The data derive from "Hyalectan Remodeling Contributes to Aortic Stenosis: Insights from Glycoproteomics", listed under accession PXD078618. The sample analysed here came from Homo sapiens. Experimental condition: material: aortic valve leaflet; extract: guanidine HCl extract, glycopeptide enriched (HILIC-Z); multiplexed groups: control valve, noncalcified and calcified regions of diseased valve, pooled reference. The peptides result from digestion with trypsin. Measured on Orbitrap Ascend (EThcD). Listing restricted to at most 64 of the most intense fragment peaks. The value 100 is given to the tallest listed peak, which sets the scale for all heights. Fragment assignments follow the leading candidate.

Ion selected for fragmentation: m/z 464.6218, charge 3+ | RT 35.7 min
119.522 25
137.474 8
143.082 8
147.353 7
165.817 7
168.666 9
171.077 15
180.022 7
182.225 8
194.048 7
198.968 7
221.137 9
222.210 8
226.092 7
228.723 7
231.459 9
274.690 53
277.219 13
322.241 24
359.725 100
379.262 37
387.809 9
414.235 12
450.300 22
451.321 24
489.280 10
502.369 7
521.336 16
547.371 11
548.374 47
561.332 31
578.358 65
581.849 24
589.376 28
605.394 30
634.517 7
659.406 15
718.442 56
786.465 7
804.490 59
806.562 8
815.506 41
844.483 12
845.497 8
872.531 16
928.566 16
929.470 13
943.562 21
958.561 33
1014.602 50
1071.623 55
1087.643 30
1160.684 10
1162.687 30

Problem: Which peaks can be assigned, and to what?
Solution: 451.321: y1 +K[TMTpro] | 548.374: y2 +P | 274.690: y2++ | 605.394: y3 +G | 589.376: z3 +GPK[TMTpro] | 943.562: z7 | 1014.602: z8 +A | 844.483: b7 | 379.262: c1 +[TMTpro]-G | 450.300: c2 +A | 804.490: c6 | 958.561: c8 +GP | 845.497: y6-NH3

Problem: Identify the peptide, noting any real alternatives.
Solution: [TMTpro]-GAPGVTGPK[TMTpro] [probable, 85%]; alternatively [TMTpro]-GPSGLAGPK[TMTpro] [unlikely, 5%]
Different peptides fit this precursor.

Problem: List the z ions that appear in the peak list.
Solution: z3, z7 and z8.

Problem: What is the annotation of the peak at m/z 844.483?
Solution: Ion b7 is the peak at m/z 844.483: the first 7 residues (GAPGVTG), charge 1+.